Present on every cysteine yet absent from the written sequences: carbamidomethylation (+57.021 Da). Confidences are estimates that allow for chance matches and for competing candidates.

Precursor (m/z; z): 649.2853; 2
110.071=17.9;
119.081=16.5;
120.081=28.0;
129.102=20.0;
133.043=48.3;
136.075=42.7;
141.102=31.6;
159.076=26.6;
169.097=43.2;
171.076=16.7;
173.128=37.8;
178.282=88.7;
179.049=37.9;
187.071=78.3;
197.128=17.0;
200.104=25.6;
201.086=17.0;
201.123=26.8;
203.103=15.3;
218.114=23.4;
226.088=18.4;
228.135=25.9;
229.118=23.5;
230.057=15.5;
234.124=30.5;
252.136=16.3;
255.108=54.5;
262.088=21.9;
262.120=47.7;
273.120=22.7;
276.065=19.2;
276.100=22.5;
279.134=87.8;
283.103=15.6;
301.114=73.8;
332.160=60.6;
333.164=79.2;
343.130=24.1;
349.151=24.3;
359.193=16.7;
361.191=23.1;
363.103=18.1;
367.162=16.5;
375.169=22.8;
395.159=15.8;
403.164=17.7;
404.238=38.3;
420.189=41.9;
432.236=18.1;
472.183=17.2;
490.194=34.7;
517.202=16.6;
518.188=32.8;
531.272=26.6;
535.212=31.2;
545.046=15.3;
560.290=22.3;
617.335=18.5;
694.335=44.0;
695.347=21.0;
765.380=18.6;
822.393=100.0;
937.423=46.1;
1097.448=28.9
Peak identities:
* 179.049 = y1
* 375.169 = y3
* 531.272 = y4
* 694.335 = y5
* 765.380 = y6
* 822.393 = y7
* 937.423 = y8
* 1097.448 = y9
* 201.123 = b2
* 173.128 = a2
* 333.164 = a3
* 133.043 = imm. C(cam)
* 136.075 = imm. Y
Peptide call: VTCDGAYRPVC (99%)
Modified residues: only the fixed ones; Intensity explained: 27%; Source protein: Agrin (AGRN, O00468); Organism: Homo sapiens; Neutral mass: 1296.556 Da; Order taken from the database: V1-T2, P9-V10

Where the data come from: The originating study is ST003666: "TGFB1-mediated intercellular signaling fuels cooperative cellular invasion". Derived from Homo sapiens. Recorded for this sample: material: conditioned medium; strain: follower subpopulation. Digestion: trypsin. The measurements used Thermo Orbitrap Fusion Lumos Tribrid as the mass spectrometer and HCD for fragmentation.